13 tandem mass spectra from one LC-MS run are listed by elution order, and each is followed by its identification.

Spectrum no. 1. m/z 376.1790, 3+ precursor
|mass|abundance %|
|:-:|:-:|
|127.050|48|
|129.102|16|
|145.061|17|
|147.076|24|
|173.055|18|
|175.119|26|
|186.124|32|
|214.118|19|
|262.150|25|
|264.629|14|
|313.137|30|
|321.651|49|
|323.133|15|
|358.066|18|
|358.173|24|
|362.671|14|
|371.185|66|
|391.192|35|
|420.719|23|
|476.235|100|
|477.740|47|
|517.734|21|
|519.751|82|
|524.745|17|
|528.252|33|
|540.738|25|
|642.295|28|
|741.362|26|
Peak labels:
145.061	a2
173.055	b2
175.119	y1
186.124	internal-NV-CO
214.118	internal-NV
264.629	y4++
313.137	y5-NH3++
321.651	y5++
362.671	y6-NH3++
371.185	y6++
391.192	y3
420.719	y7++
477.740	y8++
528.252	y4
642.295	y5
741.362	y6
Sequence: GDNVVNHSER, 99%
Chemical formula: C44H71N17O18
Matched intensity: 53%
Backbone bonds with an ion: 7 of 9

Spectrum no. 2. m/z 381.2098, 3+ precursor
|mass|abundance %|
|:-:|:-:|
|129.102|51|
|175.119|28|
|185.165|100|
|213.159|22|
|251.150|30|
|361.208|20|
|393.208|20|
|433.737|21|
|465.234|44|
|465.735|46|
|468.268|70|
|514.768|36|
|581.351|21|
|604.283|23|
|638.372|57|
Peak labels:
175.119	y1
185.165	a2
213.159	b2
361.208	y7-CH4SO++
393.208	y7++
465.234	y9++
465.735	y9++ isotope
468.268	y4
514.768	y10++
581.351	y5
638.372	y6
Sequence: LVGSM[Oxidation]GIGHVR, 99%
Chemical formula: C48H84N16O14S
Matched intensity: 79%
Backbone bonds with an ion: 7 of 10

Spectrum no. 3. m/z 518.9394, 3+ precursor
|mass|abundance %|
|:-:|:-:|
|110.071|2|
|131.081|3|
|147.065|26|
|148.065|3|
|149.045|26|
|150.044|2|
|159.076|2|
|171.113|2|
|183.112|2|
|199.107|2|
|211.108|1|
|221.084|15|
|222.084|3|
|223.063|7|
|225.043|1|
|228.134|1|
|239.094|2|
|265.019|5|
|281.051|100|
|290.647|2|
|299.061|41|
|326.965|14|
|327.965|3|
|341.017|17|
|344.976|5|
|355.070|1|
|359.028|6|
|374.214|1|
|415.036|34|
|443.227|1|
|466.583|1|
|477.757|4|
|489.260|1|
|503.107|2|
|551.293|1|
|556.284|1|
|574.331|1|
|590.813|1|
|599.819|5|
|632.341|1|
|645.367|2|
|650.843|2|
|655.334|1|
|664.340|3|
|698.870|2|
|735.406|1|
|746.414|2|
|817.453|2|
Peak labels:
110.071	imm(H)
131.081	a2
159.076	b2
228.134	a3
374.214	y3
477.757	y9++
551.293	y10++
574.331	y5
590.813	y11-H2O++
599.819	y11++
645.367	y6
698.870	y13++
746.414	y7
817.453	y8
Sequence: ASPTPFHATASLAQR, 90%
Chemical formula: C68H107N21O21
Matched intensity: 8%
Backbone bonds with an ion: 9 of 14

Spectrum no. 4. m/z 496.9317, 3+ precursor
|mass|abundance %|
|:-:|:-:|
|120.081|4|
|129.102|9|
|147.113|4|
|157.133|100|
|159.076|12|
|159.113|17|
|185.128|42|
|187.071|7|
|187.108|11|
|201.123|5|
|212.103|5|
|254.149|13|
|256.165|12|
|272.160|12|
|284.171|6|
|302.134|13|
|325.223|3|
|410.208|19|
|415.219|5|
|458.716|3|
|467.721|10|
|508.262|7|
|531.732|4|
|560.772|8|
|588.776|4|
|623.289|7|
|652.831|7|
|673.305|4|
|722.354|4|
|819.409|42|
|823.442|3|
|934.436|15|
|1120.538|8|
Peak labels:
129.102	y1-H2O
147.113	y1
157.133	a2
159.113	internal-SV-CO
185.128	b2
187.108	internal-SV
201.123	internal-LS
254.149	internal-ALS-H2O
256.165	b3
272.160	internal-ALS
284.171	y2
302.134	internal-SVD
410.208	y7++
415.219	internal-LSVD
458.716	y8-H2O++
467.721	y8++
508.262	y4
560.772	y10++
623.289	y5
652.831	y12++
673.305	internal-PVDSHH
722.354	y6
819.409	y7
934.436	y8
1120.538	y10
Sequence: AIALSVDPVDSHHK, 99%
Chemical formula: C65H105N19O21
Matched intensity: 90%
Backbone bonds with an ion: 10 of 13

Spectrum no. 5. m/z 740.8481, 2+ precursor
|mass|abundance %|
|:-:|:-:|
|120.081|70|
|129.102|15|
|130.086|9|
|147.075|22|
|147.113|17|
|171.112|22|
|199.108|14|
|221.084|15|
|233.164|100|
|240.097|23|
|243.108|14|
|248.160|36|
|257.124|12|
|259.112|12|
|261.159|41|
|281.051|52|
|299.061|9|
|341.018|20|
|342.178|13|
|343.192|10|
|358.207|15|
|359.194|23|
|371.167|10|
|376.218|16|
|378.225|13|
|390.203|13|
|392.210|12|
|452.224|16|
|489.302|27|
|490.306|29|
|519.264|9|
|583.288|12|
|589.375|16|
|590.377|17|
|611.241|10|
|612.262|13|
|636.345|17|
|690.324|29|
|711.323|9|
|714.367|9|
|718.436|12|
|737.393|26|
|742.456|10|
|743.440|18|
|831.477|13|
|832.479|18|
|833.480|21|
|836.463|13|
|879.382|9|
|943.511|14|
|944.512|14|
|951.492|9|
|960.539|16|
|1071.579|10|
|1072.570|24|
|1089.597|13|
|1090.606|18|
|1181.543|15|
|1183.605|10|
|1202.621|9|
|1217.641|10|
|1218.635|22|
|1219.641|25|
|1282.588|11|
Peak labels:
171.112	a2
199.108	b2
452.224	y3
636.345	y5
690.324	y12++
737.393	y6
836.463	y7
951.492	y8
1181.543	y10
1282.588	y11
Sequence: TPTDDDVTAIYNR, 90%
Chemical formula: C62H97N17O25
Matched intensity: 14%
Backbone bonds with an ion: 8 of 12

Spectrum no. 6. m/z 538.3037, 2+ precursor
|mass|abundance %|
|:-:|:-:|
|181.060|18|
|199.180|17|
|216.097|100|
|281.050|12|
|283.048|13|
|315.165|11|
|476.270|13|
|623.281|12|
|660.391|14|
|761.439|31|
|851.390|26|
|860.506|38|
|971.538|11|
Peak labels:
216.097	b2
315.165	b3
476.270	y4
660.391	y6
761.439	y7
860.506	y8
971.538	y9-NH3
Sequence: SQVTALDTLK, 90%
Chemical formula: C46H82N12O17
Matched intensity: 69%
Backbone bonds with an ion: 4 of 9

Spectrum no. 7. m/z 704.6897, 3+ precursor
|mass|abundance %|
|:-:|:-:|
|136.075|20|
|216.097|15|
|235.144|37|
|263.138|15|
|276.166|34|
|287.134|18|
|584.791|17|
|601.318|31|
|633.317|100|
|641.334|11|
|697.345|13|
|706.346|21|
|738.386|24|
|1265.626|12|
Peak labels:
136.075	imm(Y)
216.097	internal-SQ
235.144	a2
263.138	b2
276.166	y2
287.134	internal-SQA
584.791	y10++
601.318	y11-CH4SO++
633.317	y11++
641.334	y5
697.345	y13++
738.386	y6
1265.626	y11
Sequence: VYSQAAVGAPPM[Oxidation]SVPHLDTR, 90%
Chemical formula: C92H146N26O29S
Matched intensity: 94%
Backbone bonds with an ion: 7 of 19

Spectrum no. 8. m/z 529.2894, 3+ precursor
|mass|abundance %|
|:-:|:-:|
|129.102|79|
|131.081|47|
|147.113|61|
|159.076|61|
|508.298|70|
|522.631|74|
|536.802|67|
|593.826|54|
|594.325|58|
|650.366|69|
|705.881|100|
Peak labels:
129.102	y1-H2O
131.081	a2
147.113	y1
159.076	b2
508.298	y8++
536.802	y9++
593.826	y10++
594.325	y10++ isotope
650.366	y11++
705.881	y12-NH3++
Sequence: ASQLNGELQQLEKK, 90%
Chemical formula: C67H116N20O24
Matched intensity: 90%
Backbone bonds with an ion: 6 of 13

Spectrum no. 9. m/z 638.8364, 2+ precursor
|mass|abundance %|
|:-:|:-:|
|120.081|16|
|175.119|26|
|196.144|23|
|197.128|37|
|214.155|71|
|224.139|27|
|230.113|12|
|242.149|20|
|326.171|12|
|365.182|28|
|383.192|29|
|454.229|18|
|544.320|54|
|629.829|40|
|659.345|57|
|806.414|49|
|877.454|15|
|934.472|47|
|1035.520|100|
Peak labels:
120.081	imm(F)
175.119	y1
214.155	a2
224.139	b2-H2O
230.113	internal-TGA
242.149	b2
326.171	b3-NH3
383.192	b4-NH3
454.229	b5-NH3
544.320	y5
629.829	parent-H2O++
659.345	y6
806.414	y7
877.454	y8
934.472	y9
1035.520	y10
Sequence: QLTGAFDANIAR, 99%
Chemical formula: C55H89N17O18
Matched intensity: 87%
Backbone bonds with an ion: 7 of 11

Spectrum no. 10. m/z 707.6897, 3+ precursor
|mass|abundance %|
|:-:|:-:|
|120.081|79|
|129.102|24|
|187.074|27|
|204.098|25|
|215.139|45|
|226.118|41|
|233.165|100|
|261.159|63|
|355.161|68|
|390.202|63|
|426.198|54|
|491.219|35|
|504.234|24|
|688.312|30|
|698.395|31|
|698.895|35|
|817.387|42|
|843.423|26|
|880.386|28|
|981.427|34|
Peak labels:
120.081	imm(F)
129.102	y1-H2O
215.139	internal-IT
226.118	internal-PQ
233.165	a2
261.159	b2
355.161	internal-PQE
390.202	b3
426.198	internal-PQEA
491.219	y8++
504.234	y4
843.423	b7
880.386	y7
981.427	y8
Sequence: FLEVPQEALITTM[Oxidation]QDNQK, 90%
Chemical formula: C92H149N23O32S
Matched intensity: 78%
Backbone bonds with an ion: 6 of 17

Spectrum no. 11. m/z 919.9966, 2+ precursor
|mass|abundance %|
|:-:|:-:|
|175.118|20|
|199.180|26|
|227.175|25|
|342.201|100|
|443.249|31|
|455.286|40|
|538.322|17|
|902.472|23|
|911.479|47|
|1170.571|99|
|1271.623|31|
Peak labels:
199.180	a2
227.175	b2
342.201	b3
443.249	internal-DLLT
455.286	b4
911.479	parent-NH3++
1170.571	y11
1271.623	y12
Sequence: LIDLLTPGNANAEEQLK, 90%
Chemical formula: C80H135N21O28
Matched intensity: 87%
Backbone bonds with an ion: 5 of 16

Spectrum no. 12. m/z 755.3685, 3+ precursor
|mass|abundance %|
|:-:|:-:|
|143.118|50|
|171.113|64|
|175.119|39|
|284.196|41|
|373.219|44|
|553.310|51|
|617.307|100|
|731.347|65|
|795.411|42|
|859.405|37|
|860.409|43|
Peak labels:
143.118	a2
171.113	b2
175.119	y1
284.196	b3
373.219	y3
553.310	y5-CH4SO
617.307	y5
731.347	y6
795.411	y7-CH4SO
859.405	y7
Sequence: AVIVATQMMESMIQNPM[Oxidation]PTR, 90%
Chemical formula: C94H162N26O30S4
Matched intensity: 93%
Backbone bonds with an ion: 7 of 19

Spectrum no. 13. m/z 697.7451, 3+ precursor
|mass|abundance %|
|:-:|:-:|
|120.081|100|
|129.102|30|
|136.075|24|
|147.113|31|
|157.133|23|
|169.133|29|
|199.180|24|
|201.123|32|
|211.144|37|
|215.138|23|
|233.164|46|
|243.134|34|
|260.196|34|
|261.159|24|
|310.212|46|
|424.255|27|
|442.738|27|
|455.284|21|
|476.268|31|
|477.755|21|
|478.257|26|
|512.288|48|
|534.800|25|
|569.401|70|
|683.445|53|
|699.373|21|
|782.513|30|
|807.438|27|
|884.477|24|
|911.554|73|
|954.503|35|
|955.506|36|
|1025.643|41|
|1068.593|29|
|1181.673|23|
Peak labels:
120.081	imm(F)
129.102	y1-H2O
147.113	y1
211.144	internal-PL
215.138	internal-LE-CO
233.164	a2
243.134	internal-LE
260.196	y2
261.159	b2
310.212	internal-PLV
424.255	internal-VNPL
455.284	internal-LLEV
477.755	b8++
569.401	y5
683.445	y6
782.513	y7
911.554	y8
954.503	b8
955.506	b8 isotope
Sequence: LFKEHDLALLEVNPLVIK, 90%
Chemical formula: C99H163N23O26
Matched intensity: 63%
Backbone bonds with an ion: 8 of 17

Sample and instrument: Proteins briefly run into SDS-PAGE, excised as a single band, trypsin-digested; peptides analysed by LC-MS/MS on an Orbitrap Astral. Experimental condition: material: biological traces on historical clothing; extract: SDS-PAGE single band, trypsin digest. The proteins had been digested by trypsin. Instrument: Orbitrap Astral.